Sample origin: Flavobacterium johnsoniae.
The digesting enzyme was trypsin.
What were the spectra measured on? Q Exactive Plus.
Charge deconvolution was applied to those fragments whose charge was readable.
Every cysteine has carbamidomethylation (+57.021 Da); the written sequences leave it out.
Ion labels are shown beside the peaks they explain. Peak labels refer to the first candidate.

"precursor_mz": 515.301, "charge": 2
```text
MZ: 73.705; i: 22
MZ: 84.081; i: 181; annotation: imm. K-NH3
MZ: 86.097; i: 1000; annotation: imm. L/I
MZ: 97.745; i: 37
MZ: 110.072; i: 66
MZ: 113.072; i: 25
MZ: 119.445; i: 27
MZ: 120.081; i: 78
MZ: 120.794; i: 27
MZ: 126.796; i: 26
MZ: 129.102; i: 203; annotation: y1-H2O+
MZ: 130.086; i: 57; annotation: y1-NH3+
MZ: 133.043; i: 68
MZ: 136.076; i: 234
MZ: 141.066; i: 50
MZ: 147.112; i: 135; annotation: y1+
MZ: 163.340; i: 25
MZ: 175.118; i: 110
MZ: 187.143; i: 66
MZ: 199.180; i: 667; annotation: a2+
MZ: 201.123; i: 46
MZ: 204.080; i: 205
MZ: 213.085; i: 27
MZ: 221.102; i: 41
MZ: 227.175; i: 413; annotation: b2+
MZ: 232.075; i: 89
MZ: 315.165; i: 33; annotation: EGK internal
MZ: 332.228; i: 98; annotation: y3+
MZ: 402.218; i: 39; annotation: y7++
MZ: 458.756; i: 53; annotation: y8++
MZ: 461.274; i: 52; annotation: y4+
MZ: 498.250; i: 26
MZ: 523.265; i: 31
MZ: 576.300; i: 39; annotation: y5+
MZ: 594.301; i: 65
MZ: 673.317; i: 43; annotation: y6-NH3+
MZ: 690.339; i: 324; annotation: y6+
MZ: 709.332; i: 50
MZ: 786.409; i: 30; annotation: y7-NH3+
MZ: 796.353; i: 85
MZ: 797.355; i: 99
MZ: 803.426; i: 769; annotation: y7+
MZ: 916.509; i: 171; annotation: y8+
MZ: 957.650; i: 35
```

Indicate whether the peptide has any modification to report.
Nope.

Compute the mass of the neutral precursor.
First m/z − 1.00728, then × 2: 1028.587 Da.

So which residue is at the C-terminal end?
Lysine [K].

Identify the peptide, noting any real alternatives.
- ILINDEGKK (99%)